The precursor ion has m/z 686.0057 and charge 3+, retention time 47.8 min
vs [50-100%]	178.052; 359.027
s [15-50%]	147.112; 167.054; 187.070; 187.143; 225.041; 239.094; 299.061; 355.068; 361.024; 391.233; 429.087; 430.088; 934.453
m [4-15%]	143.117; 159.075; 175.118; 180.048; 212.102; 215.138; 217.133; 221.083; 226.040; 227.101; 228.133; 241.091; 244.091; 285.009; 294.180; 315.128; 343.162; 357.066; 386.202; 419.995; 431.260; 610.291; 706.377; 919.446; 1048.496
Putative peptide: ADAGVVISASHNPYQDNGIK
Assignment confidence: 90%
Competing matches: none
Modified residues: none; Theoretical neutral mass: 2055.0021 Da; Precursor mass error: -3.3 ppm; Explained intensity: 13%; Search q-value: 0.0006; From protein: Phosphoglucosamine mutase (glmM, A0A0K2GC66); Position in protein: 100-119; Organism: Nitrospira moscoviensis; Precursor neutral mass: 2054.995 Da
Peak identities: 147.11 y1, 159.08 a2, 187.07 b2, 315.13 b4, 431.26 y4, 934.45 y8, 1048.50 y9

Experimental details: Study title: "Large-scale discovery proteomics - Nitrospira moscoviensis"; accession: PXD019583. The sample derives from Nitrospira moscoviensis. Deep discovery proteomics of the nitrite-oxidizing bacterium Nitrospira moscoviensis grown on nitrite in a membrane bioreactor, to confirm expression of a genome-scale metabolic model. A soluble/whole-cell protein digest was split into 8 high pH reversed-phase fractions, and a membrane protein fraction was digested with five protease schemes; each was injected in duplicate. Recorded for this sample: run type: fraction series; strain: M-1; genome: NZ_CP011801.1; material: cells; medium: NOB mineral salts medium with nitrite; setting: membrane bioreactor, steady state; extract: soluble protein fraction, high pH reversed-phase fractionated; fraction: high pH fraction 3. The digestion used trypsin. These spectra were measured on Q Exactive.